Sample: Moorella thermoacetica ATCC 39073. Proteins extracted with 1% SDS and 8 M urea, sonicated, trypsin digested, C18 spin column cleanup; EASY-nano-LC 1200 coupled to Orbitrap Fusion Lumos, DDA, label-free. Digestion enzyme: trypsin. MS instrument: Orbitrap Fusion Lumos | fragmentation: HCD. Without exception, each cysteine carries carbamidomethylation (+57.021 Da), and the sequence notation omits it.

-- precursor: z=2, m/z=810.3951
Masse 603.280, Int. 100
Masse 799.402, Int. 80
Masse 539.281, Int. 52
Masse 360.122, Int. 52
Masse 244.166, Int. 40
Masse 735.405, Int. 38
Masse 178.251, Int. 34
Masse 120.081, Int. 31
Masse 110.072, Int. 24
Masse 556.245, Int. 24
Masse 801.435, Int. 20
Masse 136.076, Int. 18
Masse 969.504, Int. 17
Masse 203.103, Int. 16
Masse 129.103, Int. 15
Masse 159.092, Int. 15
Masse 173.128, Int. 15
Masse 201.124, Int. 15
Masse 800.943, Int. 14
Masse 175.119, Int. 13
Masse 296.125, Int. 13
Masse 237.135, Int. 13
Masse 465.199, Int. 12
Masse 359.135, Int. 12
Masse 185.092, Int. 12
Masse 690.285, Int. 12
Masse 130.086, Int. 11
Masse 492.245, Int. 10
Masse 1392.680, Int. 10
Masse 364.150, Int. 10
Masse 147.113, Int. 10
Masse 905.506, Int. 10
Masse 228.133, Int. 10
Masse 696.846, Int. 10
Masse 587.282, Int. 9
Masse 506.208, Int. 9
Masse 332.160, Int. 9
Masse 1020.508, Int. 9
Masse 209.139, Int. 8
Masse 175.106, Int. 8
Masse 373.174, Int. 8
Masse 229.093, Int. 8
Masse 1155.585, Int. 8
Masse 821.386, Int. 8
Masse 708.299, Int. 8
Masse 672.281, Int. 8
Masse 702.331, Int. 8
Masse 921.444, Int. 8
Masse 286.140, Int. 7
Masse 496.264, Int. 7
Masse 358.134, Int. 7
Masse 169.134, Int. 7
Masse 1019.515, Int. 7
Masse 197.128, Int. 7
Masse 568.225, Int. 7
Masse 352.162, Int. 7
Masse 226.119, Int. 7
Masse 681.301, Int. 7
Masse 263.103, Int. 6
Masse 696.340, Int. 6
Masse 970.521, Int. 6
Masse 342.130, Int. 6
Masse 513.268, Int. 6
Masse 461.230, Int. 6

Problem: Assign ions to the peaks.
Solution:
603.280 → y5
799.402 → y7
539.281 → y5-CH4SO
360.122 → int. PM[+15.9949]D
244.166 → y2
735.405 → y7-CH4SO
120.081 → immonium F
556.245 → int. PVPM[+15.9949]D
969.504 → y9
203.103 → b2
129.103 → y1-H2O
159.092 → immonium W
465.199 → b4
359.135 → int. DWG
185.092 → b2-H2O
690.285 → b6-H2O
130.086 → y1-NH3
364.150 → int. TFD
147.113 → y1
905.506 → y9-CH4SO
332.160 → b3-H2O
175.106 → a2
1155.585 → y10
821.386 → b7
708.299 → b6

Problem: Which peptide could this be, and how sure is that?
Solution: {"TTFDWGIPVPM[+15.9949]DPK": 0.99}

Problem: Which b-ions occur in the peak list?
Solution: b2, b4, b6 and b7.